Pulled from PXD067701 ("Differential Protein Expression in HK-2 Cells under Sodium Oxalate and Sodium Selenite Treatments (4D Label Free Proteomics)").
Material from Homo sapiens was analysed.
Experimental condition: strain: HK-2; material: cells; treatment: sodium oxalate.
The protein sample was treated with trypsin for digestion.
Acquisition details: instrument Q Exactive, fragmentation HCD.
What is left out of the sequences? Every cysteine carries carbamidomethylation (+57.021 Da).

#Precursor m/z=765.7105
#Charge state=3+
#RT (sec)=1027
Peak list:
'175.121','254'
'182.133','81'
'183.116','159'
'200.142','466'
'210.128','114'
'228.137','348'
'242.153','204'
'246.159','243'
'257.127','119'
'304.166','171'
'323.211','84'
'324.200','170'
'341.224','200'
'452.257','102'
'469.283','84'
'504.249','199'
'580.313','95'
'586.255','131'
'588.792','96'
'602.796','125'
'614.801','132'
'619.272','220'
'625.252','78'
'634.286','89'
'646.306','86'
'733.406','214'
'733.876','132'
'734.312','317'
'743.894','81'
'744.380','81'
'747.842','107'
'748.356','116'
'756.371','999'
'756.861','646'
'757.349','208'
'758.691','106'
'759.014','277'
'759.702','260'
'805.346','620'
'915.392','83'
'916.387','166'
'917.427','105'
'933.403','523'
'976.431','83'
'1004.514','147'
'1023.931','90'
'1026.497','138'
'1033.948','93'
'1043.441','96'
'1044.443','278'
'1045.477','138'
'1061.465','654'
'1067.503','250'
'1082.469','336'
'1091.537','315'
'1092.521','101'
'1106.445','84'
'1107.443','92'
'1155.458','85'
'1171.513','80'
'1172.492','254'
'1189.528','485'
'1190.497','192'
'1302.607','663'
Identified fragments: 175.12 = y1; 602.80 = b9 2+; 614.80 = y12 2+; 646.31 = b10 2+; 759.70 = precursor-H2O 3+; 1004.51 = y10; 1067.50 = b8; 1091.54 = y11
Peptide call: IREEELCHHSSSSTPLAADR (60%) or other (40%)
Observed mass: 2294.110 Da